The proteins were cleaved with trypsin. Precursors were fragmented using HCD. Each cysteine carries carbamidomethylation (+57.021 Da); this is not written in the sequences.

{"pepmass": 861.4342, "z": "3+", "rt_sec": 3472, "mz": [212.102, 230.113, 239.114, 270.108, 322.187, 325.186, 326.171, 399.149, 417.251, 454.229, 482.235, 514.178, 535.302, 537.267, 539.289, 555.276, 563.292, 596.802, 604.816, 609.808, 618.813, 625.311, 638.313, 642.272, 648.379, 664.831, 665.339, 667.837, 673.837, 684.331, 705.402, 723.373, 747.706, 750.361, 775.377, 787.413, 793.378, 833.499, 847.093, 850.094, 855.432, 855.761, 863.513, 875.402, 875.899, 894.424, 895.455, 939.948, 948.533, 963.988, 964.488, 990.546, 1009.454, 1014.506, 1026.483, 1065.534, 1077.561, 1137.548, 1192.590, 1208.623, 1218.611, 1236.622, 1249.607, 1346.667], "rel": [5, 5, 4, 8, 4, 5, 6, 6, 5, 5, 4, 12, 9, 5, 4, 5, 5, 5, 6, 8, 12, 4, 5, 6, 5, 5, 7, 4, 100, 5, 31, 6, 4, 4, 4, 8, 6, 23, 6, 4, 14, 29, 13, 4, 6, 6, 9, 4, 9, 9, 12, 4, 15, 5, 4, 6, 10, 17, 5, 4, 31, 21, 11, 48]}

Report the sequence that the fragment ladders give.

Precursor at m/z 861.4342 and 3+, hence neutral mass 2581.281 Da.

Starting from water plus a proton (19.018), the y series reads from the C-terminus:
y2 322.187: +303.169 = a gap that may be F + R (this step gives no order)
y4 535.302: +213.115 = a gap that may be G + R, or N + V (this step gives no order)
y5 648.379: +113.077 = L/I
y6 705.402: +57.023 = G
y7 833.499: +128.097 = K
y8 948.533: +115.034 = D
y9 1077.561: +129.028 = E
y10 1192.590: +115.029 = D
y11 1249.607: +57.017 = G
y12 1346.667: +97.060 = P
The last y ion falls 1235.62 short of MH+, which corresponds to residues not identified by this step

b series, reading in from the N-terminus, initial value a proton (1.007):
b(n) 326.171: +325.164 = residues not identified by this step
b(n) 454.229: +128.058 = Q
b(n) 555.276: +101.047 = T
b(n) 793.378: +238.102 = a gap that may be H + T (this step gives no order)
b(n) 894.424: +101.046 = T
b(n) 1009.454: +115.030 = D
b(n) 1137.548: +128.094 = K
b(n) 1236.622: +99.074 = V

What the steps support is <325.164>QT<238.102>TDKVPGDEDKGL<213.115><303.169>; they leave the rest open. I and L are not distinguished.

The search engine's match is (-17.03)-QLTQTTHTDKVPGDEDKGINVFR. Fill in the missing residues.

(-17.03)-QLT weighs 325.164, for the gap of 325.164.
TH weighs 238.107, for the gap of 238.102.
NV weighs 213.111, for the gap of 213.115.
FR weighs 303.170, for the gap of 303.169.
Total: 2581.277 Da calculated, 2581.281 Da from the precursor.

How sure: very high
Fragment annotation: y(2) at 322.19, y(4) at 535.30, y(5) at 648.38, y(6) at 705.40, y(7) at 833.50, y(7)(2+) at 417.25, y(8) at 948.53, y(9) at 1077.56, y(9)(2+) at 539.29, y(10) at 1192.59, y(10)(2+) at 596.80, y(11) at 1249.61, y(11)(2+) at 625.31, y(12) at 1346.67, y(12)(2+) at 673.84, y(13)(2+) at 723.37, y(14)(2+) at 787.41, y(16)(2+) at 895.46, y(17)(2+) at 963.99, y(18)(2+) at 1014.51, b(3) at 326.17, b(4) at 454.23, b(5) at 555.28, b(7) at 793.38, b(8) at 894.42, b(9) at 1009.45, b(10) at 1137.55, b(11) at 1236.62, b(11)(2+) at 618.81, b(16)(2+) at 875.40, y(12)-H2O(2+) at 664.83, b(5)-H2O at 537.27, b(6)-H2O at 638.31, b(7)-H2O at 775.38, b(11)-H2O at 1218.61, b(11)-H2O(2+) at 609.81, a(11) at 1208.62, prec-H2O(3+) at 855.43, prec-NH3(3+) at 855.76, internal TQ-H2O at 212.10, internal TQ at 230.11, internal TH at 239.11, internal PGD at 270.11, internal PGDE at 399.15, internal HTDK at 482.24, internal PGDED at 514.18, internal PGDEDK at 642.27, b(16)(2+)+i at 875.90, y(17)(2+)+i at 964.49